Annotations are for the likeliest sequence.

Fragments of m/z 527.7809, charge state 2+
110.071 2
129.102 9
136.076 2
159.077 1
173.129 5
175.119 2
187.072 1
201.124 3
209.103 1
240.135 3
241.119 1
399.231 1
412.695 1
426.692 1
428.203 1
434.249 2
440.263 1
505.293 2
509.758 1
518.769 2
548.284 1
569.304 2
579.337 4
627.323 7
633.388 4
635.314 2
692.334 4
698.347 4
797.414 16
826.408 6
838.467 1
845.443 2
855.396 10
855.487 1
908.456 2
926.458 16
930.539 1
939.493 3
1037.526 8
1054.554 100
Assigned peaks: 440.263 [y4] | 569.304 [y5] | 698.347 [y6] | 797.414 [y7] | 926.458 [y8] | 939.493 [b8] | 908.456 [y8-H2O] | 240.135 [b2-H2O] | 241.119 [b2-NH3] | 518.769 [p-H2O++] | 1054.554 [p]
Proposed peptides:
1. KEVEERPAP [very strong, 99%]
Elemental formula: C45H75N13O16 | Theoretical neutral mass: 1053.5455 Da | Bond coverage: 6 of 8 | Protein match: Actin-related protein 2/3 complex subunit 1B (ARPC1B, O15143) | Residues: 174-182 | Taxon: Homo sapiens

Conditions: The sample analysed here came from Homo sapiens. The sample: material: primary tumor tissue (colon); clinical group: colorectal adenocarcinoma; extract: HLA class I peptides (W6/32 immunoprecipitation). These are peptides measured without any protease digest. MS/MS acquired on Orbitrap Ascend.